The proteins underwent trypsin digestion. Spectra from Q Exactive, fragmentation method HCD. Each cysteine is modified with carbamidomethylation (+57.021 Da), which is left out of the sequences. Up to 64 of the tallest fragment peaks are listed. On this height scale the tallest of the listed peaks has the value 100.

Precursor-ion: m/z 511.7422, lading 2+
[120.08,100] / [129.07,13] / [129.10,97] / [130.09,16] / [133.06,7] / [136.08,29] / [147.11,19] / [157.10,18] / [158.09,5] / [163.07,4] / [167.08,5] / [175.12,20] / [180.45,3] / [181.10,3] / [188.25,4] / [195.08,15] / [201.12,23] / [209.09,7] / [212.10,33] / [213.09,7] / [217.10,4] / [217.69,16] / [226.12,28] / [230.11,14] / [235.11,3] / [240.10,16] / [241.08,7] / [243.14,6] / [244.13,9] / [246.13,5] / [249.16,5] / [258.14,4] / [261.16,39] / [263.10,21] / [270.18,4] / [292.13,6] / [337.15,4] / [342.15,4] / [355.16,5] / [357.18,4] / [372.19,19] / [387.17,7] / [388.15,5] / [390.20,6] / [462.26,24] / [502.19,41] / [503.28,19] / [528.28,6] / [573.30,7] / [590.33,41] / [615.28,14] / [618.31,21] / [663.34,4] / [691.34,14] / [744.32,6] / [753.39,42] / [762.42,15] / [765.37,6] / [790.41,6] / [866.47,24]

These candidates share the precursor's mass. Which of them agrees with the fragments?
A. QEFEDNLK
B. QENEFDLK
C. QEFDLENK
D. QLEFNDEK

Pick C, QEFDLENK. b and y ions that find a matching peak: 3 for A, 2 for B, 6 for C and 1 for D.

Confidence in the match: 99%
Assignments:
immonium F	120.08
y1-H2O+	129.10
y1-NH3+	130.09
y1+	147.11
a2+	230.11
b2-H2O+	240.10
b2-NH3+	241.08
y4-H2O++	243.14
y2-NH3+	244.13
y2+	261.16
int LEN	357.18
y3-H2O+	372.19
b3-H2O+	387.17
b3-NH3+	388.15
y3+	390.20
b4-H2O+	502.19
y4+	503.28
b5-H2O+	615.28
y5+	618.31
b6-H2O+	744.32
y6+	765.37
Probably mixed in: GVLYQTVSR, charge 2, m/z 511.78; its peaks: b2+ 157.10, y1+ 175.12, b3+ 270.18, y4+ 462.26, y5+ 590.33, y6+ 753.39, y7+ 866.47